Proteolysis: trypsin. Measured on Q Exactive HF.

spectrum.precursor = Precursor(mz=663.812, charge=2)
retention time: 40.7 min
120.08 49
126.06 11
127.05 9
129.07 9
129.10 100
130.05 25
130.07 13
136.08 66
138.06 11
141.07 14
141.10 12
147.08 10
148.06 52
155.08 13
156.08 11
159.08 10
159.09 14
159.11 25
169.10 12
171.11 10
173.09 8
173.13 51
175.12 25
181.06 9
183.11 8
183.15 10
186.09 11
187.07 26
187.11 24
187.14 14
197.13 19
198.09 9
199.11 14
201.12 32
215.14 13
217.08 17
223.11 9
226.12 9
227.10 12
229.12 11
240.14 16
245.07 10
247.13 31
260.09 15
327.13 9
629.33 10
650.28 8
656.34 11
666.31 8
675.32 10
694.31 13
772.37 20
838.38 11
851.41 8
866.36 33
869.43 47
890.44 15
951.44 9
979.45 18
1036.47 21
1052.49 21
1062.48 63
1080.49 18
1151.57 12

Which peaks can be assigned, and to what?
148.06  y1
247.13  y2
260.09  b3
650.28  b6
866.36  b8
979.45  b9
1080.49  b10
130.05  y1-H2O
229.12  y2-H2O
1062.48  b10-H2O
120.08  immonium F

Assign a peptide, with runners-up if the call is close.
GDSFSRSELTVE
Confidence: 0.99
Next best: nothing close